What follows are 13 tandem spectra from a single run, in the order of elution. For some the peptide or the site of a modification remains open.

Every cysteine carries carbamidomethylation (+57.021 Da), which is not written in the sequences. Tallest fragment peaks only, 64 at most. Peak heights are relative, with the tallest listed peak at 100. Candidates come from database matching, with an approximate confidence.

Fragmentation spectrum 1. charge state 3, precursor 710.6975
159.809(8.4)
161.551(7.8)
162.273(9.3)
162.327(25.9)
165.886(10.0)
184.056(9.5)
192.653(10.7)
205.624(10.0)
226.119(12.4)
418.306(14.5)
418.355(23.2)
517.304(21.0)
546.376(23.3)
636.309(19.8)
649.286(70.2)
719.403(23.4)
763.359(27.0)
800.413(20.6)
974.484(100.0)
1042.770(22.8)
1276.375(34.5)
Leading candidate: KGGGSGNLEDKIDNLDTQIR [0.60]
Annotated peaks:
226.119  b3-NH3
517.304  y4
636.309  b13++
974.484  y8

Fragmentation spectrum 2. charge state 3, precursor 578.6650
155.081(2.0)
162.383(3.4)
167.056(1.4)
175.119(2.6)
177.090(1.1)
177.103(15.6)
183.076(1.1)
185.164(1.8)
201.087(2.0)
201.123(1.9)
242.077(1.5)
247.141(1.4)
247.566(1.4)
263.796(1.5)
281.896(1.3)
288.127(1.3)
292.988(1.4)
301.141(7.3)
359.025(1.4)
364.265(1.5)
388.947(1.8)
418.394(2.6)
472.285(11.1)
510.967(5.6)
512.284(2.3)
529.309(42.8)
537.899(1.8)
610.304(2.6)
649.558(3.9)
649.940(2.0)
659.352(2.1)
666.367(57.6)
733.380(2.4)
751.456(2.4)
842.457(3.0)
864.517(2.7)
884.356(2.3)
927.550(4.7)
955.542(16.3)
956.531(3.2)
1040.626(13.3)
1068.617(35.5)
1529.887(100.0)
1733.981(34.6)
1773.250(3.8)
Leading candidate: GFPVRPTSLLHGPISR [0.90]
Elemental formula: C79H128N24O20
Monoisotopic mass: 1732.9737 Da
Precursor error: -0.3 ppm
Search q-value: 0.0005
Annotated peaks:
155.081  internal GP
175.119  y1
177.103  a2
201.123  internal SL
472.285  y4
512.284  y5-NH3
529.309  y5
666.367  y6
842.457  b8
955.542  b9
1040.626  a10
1068.617  b10
1529.887  y14
1733.981  precursor

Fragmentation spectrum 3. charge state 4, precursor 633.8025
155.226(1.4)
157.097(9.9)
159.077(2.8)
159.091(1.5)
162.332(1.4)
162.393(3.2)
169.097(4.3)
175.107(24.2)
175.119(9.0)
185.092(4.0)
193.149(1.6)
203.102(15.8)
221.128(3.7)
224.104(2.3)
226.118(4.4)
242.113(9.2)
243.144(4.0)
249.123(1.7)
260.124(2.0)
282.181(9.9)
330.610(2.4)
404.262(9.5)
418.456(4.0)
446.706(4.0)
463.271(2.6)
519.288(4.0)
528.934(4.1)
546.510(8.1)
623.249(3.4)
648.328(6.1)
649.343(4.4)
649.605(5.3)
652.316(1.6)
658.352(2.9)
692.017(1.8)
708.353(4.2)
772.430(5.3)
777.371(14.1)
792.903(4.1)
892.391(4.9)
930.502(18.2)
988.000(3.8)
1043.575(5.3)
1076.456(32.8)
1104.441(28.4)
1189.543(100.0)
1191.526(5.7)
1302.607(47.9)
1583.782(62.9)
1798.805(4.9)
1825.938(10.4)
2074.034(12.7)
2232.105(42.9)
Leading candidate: TTGTTFNKPALLLS(+79.97)DDEEDTKR [0.99]
Elemental formula: C104H171N28O43P
Monoisotopic mass: 2531.1792 Da
Precursor error: +0.7 ppm
Annotated peaks:
159.077  internal TG
169.097  internal PA
175.107  a2
175.119  y1
185.092  b2-H2O
203.102  b2
221.128  internal TF-CO
242.113  b3-H2O
243.144  internal NK
249.123  internal TF
260.124  b3
282.181  internal PAL
404.262  y3
446.706  y7++
519.288  y4
648.328  y5
708.353  y12-H3PO4++
777.371  y6
892.391  y7
1076.456  y9-H3PO4
1189.543  y10-H3PO4
1302.607  y11-H3PO4
1583.782  y14-H3PO4
1825.938  y16-H3PO4
2074.034  y18-H3PO4
2232.105  y20-H3PO4

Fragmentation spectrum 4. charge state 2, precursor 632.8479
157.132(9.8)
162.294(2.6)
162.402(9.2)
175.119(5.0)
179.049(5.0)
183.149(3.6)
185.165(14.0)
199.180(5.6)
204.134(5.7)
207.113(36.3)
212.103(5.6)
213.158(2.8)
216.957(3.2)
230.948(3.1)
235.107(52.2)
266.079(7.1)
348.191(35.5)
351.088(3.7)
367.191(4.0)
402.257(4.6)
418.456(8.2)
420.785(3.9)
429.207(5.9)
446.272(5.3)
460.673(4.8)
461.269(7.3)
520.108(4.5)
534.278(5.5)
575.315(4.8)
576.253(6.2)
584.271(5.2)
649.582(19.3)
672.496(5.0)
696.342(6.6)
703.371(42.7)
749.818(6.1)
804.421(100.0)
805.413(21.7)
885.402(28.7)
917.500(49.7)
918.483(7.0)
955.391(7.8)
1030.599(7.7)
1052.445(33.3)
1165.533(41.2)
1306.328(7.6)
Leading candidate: SFLITGANSGIGK [0.85]; else SFIITGANSGIGK [0.15]
Mass alone cannot separate the I and L versions.
Elemental formula: C56H93N15O18
Monoisotopic mass: 1263.6823 Da
Precursor error: -0.8 ppm
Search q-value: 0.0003
Annotated peaks, taking the likeliest candidate:
204.134  y2
207.113  a2
235.107  b2
348.191  b3
461.269  b4
575.315  y6
703.371  y8
804.421  b8
917.500  y10
1030.599  y11

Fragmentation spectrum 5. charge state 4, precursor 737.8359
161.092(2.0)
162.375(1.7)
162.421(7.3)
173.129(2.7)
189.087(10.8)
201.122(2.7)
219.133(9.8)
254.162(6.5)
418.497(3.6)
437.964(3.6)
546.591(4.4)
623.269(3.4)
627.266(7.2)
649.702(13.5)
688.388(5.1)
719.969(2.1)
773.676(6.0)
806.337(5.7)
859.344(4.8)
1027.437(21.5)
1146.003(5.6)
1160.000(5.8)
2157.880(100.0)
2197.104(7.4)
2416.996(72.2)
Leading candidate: RPS(+79.97)TEAHPAPEPPHSEGDGQMQLVTSL [0.60]; else RPST(+79.97)EAHPAPEPPHSEGDGQMQLVTSL [0.25]
The peaks do not settle the modification site.
Annotated peaks, taking the likeliest candidate:
161.092  internal TS-CO
189.087  internal TS
201.122  y2-H2O
219.133  y2
254.162  b2
627.266  b11++
719.969  b20+++
806.337  b22+++
859.344  b7
1027.437  b9
1160.000  b22-H3PO4++
2157.880  b20
2416.996  b22

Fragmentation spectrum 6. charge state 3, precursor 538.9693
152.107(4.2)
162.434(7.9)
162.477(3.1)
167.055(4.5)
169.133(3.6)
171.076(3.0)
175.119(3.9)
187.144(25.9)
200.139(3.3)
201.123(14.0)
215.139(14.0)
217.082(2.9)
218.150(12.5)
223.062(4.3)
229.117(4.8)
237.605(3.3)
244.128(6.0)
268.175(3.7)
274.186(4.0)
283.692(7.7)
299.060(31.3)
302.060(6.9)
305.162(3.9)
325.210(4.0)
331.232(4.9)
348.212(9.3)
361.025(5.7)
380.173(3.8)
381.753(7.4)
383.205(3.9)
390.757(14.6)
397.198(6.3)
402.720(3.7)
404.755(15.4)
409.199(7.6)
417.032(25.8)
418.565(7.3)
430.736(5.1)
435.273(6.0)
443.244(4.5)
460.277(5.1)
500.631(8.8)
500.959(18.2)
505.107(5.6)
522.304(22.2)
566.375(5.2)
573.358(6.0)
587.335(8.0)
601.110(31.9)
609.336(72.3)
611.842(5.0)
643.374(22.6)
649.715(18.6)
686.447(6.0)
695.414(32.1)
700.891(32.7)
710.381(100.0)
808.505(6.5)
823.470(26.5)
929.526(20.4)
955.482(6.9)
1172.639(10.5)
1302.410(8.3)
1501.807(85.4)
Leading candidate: LTDLDKDQLLEIAK [0.99]
Elemental formula: C71H123N17O25
Monoisotopic mass: 1613.8876 Da
Precursor error: -0.9 ppm
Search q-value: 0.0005
Annotated peaks:
187.144  a2
200.139  y2-H2O
201.123  y2-NH3
215.139  b2
218.150  y2
331.232  y3
443.244  b4
460.277  y4
573.358  y5
643.374  y11++
686.447  y6
700.891  y12++
929.526  y8
1172.639  y10
1501.807  y13

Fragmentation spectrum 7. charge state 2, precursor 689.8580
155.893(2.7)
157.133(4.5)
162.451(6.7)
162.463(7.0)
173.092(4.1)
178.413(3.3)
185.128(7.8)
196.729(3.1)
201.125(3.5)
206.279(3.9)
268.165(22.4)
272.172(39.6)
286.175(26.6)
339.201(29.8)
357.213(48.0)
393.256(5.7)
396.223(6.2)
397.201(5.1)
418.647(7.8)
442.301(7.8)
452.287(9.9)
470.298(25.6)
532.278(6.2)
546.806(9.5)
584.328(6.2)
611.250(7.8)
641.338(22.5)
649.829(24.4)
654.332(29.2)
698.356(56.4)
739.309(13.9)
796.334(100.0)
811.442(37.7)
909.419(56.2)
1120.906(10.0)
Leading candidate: AITALLGGAATS(+79.97)PR [0.98]
Elemental formula: C56H100N17O21P
Monoisotopic mass: 1377.7017 Da
Precursor error: -0.2 ppm
Annotated peaks:
157.133  a2
173.092  internal TA
185.128  b2
268.165  b3-H2O
272.172  y2
286.175  b3
339.201  b4-H2O
357.213  b4
442.301  a5
452.287  b5-H2O
470.298  b5
611.250  y5
641.338  y7-H3PO4
698.356  y8-H3PO4
739.309  y7
796.334  y8
811.442  y9-H3PO4
909.419  y9

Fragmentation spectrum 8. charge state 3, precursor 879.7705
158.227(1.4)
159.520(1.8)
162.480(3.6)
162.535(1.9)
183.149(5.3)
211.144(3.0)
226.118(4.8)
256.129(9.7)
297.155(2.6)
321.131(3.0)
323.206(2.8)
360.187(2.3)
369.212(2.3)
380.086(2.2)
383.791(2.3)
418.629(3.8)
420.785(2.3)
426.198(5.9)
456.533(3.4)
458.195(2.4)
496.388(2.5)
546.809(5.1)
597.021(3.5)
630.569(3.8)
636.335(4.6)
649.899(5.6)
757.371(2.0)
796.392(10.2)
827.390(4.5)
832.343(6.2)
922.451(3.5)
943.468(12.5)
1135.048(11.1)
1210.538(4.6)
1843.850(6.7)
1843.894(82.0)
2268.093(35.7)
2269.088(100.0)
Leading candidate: SAPLPQAEPPKQESSFFGFGFSGPK [0.60]
Annotated peaks:
183.149  internal PL-CO
211.144  internal PL
226.118  internal PQ
256.129  b3
297.155  internal PQA
323.206  internal PPK
369.212  b4
426.198  internal PQAE
636.335  internal PLPQAE
796.392  y8
922.451  y17++
943.468  y9
1135.048  y21++
1843.894  y17
2269.088  y21

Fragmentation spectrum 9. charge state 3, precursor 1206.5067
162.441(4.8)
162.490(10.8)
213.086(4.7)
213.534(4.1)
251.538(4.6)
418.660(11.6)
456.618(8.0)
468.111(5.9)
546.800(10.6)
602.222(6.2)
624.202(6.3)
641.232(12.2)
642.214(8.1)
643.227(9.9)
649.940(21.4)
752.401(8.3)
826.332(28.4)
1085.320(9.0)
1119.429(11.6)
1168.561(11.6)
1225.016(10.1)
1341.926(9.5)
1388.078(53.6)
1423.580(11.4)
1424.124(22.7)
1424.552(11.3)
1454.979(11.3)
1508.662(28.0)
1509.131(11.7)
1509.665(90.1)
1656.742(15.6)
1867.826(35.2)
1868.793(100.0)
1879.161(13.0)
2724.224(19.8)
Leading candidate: EGDNWGIAPNDGSGDTYPDFPEDSDVDFKDTNK [0.90]
Elemental formula: C155H217N39O62
Monoisotopic mass: 3616.5026 Da
Precursor error: -1.2 ppm
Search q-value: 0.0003
Annotated peaks:
213.086  internal PD
602.222  b5
641.232  b6-H2O
642.214  b6-NH3
752.401  y6
826.332  b8-NH3
1168.561  y10
1225.016  y22++
1388.078  y25++
1423.580  y26++
1508.662  y28++
1509.665  y13
1656.742  y14
1868.793  y16

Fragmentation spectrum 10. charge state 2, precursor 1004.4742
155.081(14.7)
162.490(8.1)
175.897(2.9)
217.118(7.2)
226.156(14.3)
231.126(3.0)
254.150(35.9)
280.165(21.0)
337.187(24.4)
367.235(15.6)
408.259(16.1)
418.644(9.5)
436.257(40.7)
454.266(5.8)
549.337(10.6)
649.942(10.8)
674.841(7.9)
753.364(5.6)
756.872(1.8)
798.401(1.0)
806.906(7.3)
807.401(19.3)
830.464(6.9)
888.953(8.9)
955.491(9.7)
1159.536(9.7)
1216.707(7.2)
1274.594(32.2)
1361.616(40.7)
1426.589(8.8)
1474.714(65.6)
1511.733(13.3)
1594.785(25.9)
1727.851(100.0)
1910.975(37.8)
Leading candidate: S(+79.97)LPGVLSGSSSPHLGTAYTP [0.90]
Elemental formula: C85H135N22O32P
Monoisotopic mass: 2006.9350 Da
Precursor error: -0.6 ppm
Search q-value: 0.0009
Annotated peaks:
155.081  internal PG
217.118  y2
254.150  internal PGV
280.165  b3-H3PO4
337.187  b4-H3PO4
367.235  internal LPGV
436.257  b5-H3PO4
454.266  internal PGVLS
549.337  b6-H3PO4
806.906  y17-H2O++
955.491  precursor-H3PO4++
1274.594  y13
1361.616  y14
1474.714  y15
1727.851  y18

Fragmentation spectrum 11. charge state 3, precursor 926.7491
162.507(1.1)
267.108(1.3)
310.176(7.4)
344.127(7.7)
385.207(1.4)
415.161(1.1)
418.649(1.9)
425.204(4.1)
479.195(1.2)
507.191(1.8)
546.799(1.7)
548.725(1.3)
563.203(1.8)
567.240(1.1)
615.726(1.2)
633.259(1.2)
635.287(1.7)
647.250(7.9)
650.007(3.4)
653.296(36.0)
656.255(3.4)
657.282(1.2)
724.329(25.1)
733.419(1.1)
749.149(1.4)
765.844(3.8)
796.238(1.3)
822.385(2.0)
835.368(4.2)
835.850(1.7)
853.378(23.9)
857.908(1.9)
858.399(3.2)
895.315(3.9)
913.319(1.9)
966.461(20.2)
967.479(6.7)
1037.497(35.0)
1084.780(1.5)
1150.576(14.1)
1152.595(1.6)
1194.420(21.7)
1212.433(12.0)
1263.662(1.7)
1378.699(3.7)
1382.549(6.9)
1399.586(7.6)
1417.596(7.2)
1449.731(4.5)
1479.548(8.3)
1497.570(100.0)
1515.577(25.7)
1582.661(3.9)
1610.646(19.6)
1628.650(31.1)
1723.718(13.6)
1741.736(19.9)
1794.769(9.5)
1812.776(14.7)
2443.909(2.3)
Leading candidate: EHS(+79.97)NEHVTESVADLLALEAPMDYK [0.99]
Elemental formula: C116H181N30O45PS
Monoisotopic mass: 2777.2255 Da
Precursor error: -0.0 ppm
Annotated peaks:
267.108  b2
310.176  y2
344.127  internal PMD
385.207  internal ALEA
415.161  internal APMD
425.204  y3
507.191  internal PMDY
563.203  b9-H2O++
615.726  b10++
635.287  y5-H2O
653.296  y5
656.255  b11-H2O++
724.329  y6
765.844  b14-H3PO4++
796.238  b6-H2O
822.385  b15-H3PO4++
835.368  y7-H2O
853.378  y7
857.908  b16-H3PO4++
895.315  b7-H2O
913.319  b7
966.461  y8
1037.497  y9
1150.576  y10
1212.433  b10-H2O
1263.662  y11
1378.699  y12
1382.549  b12-H2O
1417.596  b13-H3PO4
1449.731  y13
1497.570  b13-H2O
1515.577  b13
1610.646  b14-H2O
1628.650  b14
1723.718  b15-H2O
1741.736  b15
1794.769  b16-H2O
1812.776  b16

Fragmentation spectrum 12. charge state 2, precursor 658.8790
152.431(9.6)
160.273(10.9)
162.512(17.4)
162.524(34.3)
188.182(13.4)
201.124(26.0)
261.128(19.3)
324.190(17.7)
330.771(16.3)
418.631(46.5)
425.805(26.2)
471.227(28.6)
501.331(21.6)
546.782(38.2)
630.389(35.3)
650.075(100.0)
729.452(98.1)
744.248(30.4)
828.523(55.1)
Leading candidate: EVLM(+15.99)VVEQLLK [0.90]
Elemental formula: C59H105N13O18S
Monoisotopic mass: 1315.7421 Da
Precursor error: +1.0 ppm
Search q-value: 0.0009
Annotated peaks:
201.124  a2
261.128  internal LM(+15.99)
324.190  b3-H2O
471.227  b4-H2O
501.331  y4
630.389  y5
729.452  y6
828.523  y7

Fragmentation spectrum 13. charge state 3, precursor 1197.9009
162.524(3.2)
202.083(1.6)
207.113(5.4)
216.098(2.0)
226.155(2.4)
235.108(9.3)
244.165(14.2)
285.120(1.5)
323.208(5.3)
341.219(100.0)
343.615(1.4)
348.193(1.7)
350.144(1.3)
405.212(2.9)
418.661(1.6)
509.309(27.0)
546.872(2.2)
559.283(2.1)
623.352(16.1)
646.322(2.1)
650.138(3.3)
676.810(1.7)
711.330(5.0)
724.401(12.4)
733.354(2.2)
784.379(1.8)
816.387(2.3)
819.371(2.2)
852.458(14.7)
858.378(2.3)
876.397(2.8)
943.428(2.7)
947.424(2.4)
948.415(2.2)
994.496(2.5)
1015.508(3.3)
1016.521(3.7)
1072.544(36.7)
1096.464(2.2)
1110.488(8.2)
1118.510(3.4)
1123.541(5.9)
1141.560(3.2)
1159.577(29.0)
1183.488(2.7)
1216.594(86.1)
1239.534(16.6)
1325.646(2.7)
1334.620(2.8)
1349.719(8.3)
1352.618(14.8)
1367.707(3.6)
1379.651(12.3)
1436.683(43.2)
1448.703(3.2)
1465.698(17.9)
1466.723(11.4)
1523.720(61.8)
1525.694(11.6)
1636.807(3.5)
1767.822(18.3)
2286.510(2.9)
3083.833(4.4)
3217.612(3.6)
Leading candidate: AYLGPGSTS(+79.97)PVELITNSTSISGYGSGYQTNPAPPK [0.80]; else AYLGPGST(+79.97)SPVELITNSTSISGYGSGYQTNPAPPK [0.15]
The peaks do not settle the modification site.
Annotated peaks, taking the likeliest candidate:
202.083  internal NS
207.113  a2
216.098  internal TN
226.155  y2-H2O
235.108  b2
244.165  y2
323.208  y3-H2O
341.219  y3
348.193  b3
405.212  b4
509.309  y5
559.283  b6
623.352  y6
646.322  b7
724.401  y7
816.387  b9-H3PO4
852.458  y8
1072.544  y10
1110.488  b11
1141.560  b12-H3PO4
1159.577  y11
1216.594  y12
1239.534  b12
1352.618  b13
1379.651  y13
1436.683  y14
1465.698  b14
1523.720  y15
1636.807  y16
1767.822  b17

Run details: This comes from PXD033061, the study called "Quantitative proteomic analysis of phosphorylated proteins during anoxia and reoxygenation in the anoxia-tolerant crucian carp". Sample source (organism): Carassius carassius. Conditions of this sample: material: brain; extract: phosphopeptides (TiO2 enrichment). Protease: trypsin. Spectra were acquired on Q Exactive.